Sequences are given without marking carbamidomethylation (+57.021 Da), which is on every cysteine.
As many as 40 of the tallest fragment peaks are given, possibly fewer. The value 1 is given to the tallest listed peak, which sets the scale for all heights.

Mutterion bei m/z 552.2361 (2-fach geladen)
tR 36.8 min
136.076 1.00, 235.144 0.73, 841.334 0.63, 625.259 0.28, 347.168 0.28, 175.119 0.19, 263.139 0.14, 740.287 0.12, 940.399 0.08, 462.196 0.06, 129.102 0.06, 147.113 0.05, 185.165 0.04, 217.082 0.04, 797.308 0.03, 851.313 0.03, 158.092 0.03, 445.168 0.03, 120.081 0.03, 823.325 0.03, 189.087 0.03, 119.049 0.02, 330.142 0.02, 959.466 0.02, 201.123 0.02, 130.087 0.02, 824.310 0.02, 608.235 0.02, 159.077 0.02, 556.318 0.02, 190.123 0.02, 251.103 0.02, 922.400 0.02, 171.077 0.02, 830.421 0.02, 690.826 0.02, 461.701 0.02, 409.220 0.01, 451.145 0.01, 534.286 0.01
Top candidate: YVTDYDGDR
Assignment confidence: very strong
Not ruled out: nothing close
Molecular formula: C47H66N12O19 | Precursor mass error: +0.8 ppm | Explained intensity: 89% | Bond coverage: 7 of 8 | Measured neutral mass: 1102.458 Da | Order taken from the database: G7-D8
Ions assigned: immonium Y (136.076), y1-NH3+ (158.092), y1+ (175.119), int. TD-CO (189.087), int. VT (201.123), int. TD (217.082), a2+ (235.144), b2+ (263.139), y3-NH3+ (330.142), y3+ (347.168), y4-NH3+ (445.168), int. DYDG (451.145), y8-H2O++ (461.701), y4+ (462.196), y5-NH3+ (608.235), y5+ (625.259), y6+ (740.287), y7-H2O+ (823.325), y7-NH3+ (824.310), y7+ (841.334), y8-H2O+ (922.400), y8+ (940.399)

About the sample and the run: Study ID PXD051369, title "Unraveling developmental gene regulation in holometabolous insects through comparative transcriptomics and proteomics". organism=Bombyx mori. Experimental condition: material: whole animal; time: egg, freshly laid (white); stage: egg. Proteolytic enzyme: trypsin. Fragmentation by HCD; spectra measured on Orbitrap Exploris 480.